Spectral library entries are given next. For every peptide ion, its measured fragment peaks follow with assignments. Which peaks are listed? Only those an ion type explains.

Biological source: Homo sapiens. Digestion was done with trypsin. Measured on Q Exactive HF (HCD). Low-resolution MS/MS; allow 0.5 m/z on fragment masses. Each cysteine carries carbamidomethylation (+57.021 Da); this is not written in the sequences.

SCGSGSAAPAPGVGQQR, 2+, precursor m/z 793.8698
175.2	11	y1
248.1	11	b2
305.1	7	b3
413.2	6	y3-H2O
488.3	10	y4
644.4	5	y6
724.4	10	y7-NH3
725.4	6	y7-NH3 M+1
741.4	32	y7
742.4	19	y7 M+1
750.4	9	y16^2
812.5	11	y8
892.5	11	y9-NH3
909.5	100	y9
910.5	50	y9 M+1
980.6	26	y10
981.6	20	y10 M+1
1051.6	14	y11
1052.7	7	y11 M+1
1195.6	7	y13
1196.6	6	y13 M+1
1339.7	6	y15
Confidence: secure

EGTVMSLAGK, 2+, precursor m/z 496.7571
129.1	33	y1-H2O
147.1	17	y1
159.1	12	a2
204.1	60	y2
260.2	7	a3
270.1	21	b3-H2O
275.2	66	y3
353.2	6	y7^2
369.2	21	b4-H2O
388.2	21	y4
475.3	65	y5
476.2	6	y5 M+1
588.3	7	y6-H2O
606.3	100	y6
607.2	10	y6 M+1
705.4	19	y7
863.5	6	y9
Confidence: secure

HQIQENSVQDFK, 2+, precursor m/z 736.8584
129.2	79	y1-H2O
147.2	57	y1
248.2	34	b2-H2O
249.1	65	b2-NH3
266.1	80	b2
294.2	100	y2
361.2	53	b3-H2O
379.3	38	b3
391.1	22	y3-H2O
409.2	44	y3
507.2	29	b4
519.2	26	y4-H2O
537.3	40	y4
636.2	39	y5 or b5
837.5	37	y7
1207.6	33	y10
Confidence: secure

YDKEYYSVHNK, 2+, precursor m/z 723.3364
129.1	100	y1-H2O
147.2	15	y1
243.2	10	y2-H2O
244.2	31	y2-NH3
251.2	18	a2
261.1	35	y2
380.2	9	y3-H2O
389.2	31	b3-H2O
398.2	43	y3
407.3	9	b3
518.2	11	b4-H2O
536.2	21	b4
584.3	23	y5
747.4	19	y6
893.4	10	y7-NH3
910.4	32	y7
911.4	9	y7 M+1
1039.5	24	y8
Confidence: secure